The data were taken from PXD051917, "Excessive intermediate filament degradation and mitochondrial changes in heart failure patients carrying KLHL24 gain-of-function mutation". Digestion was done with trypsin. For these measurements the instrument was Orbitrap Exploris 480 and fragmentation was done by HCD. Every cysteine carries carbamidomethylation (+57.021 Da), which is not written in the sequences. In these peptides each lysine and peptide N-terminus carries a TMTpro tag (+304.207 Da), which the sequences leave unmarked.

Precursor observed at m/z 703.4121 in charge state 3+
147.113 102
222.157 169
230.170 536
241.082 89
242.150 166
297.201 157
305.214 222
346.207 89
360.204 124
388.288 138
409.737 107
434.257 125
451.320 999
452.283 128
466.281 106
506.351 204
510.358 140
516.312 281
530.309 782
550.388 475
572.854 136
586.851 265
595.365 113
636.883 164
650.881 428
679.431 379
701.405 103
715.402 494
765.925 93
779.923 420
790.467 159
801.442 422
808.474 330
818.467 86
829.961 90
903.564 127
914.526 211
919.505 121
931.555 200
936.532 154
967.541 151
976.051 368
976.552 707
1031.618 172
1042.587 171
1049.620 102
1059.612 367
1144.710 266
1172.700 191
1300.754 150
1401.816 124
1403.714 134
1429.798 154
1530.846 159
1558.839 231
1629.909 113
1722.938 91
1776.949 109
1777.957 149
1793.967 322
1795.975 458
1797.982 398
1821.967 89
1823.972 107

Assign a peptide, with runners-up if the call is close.
* EREVLQLQEEVK [almost certain, 99%]

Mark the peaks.
451.320 y(1), 530.309 b(6)++, 715.402 b(9)++, 550.388 y(2), 650.881 b(8)++, 801.442 b(4)-NH3, 779.923 b(10)++, 679.431 y(3), 1059.612 b(6), 808.474 y(4), 516.312 y(6)-H2O++, 586.851 b(7)++, 1558.839 b(10), 305.214 whole tag, 914.526 b(5)-NH3, 931.555 b(5), 1172.700 b(7), 1031.618 a(6), 1042.587 b(6)-NH3, 242.150 internal LQ, 636.883 y(8)-H2O++, 790.467 y(4)-H2O, 1530.846 a(10), 936.532 y(5), 1429.798 b(9), 1300.754 b(8), 903.564 a(5), 434.257 b(1), 360.204 b(3)++, 919.505 y(5)-NH3, 409.737 b(4)++, 466.281 b(5)++, 1049.620 y(6), 818.467 b(4)

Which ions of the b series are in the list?
b1, b3, b4, b5, b6, b7, b8, b9 and b10.

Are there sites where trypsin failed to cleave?
1, on the C-terminal side of R2.